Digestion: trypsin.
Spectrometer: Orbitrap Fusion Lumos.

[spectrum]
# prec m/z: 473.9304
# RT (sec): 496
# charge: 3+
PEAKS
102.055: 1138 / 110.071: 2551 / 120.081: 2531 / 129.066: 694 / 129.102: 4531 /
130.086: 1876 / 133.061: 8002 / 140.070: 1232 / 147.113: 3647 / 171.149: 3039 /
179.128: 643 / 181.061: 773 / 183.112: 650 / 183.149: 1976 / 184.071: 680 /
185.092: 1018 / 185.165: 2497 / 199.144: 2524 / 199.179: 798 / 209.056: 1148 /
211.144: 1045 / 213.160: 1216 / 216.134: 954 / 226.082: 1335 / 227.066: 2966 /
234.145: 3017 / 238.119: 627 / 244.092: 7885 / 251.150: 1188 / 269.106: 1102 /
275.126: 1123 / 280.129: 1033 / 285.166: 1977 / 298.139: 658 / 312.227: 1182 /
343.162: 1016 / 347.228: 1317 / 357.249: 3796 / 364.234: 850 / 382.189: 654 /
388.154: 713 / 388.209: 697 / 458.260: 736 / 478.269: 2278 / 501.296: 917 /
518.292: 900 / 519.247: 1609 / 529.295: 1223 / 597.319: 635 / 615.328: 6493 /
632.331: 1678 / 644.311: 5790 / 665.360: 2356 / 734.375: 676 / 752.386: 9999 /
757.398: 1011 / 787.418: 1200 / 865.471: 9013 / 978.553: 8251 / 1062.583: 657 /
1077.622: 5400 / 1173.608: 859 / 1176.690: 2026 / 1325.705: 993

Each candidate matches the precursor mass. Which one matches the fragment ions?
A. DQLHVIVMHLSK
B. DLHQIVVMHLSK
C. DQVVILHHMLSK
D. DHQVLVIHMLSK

The answer is C. Per candidate, the matched b and y ions number 6 for A, 4 for B, 12 for C and 5 for D.

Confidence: confident
Peak annotations:
110.071,immonium H
129.102,y1-H2O
130.086,y1-NH3
147.113,y1
171.149,int. VV-CO
185.165,int. VI-CO
199.144,int. VV
213.160,int. VI
216.134,y2-H2O
226.082,b2-H2O
227.066,b2-NH3
234.145,y2
244.092,b2
251.150,int. LH
269.106,int. HM
275.126,int. HH
312.227,int. VVI
343.162,b3
347.228,y3
364.234,int. ILH
382.189,int. HML
388.209,int. LHH
478.269,y4
519.247,int. LHHM
597.319,y5-H2O
615.328,y5
734.375,y6-H2O
752.386,y6
865.471,y7
978.553,y8
1077.622,y9
1176.690,y10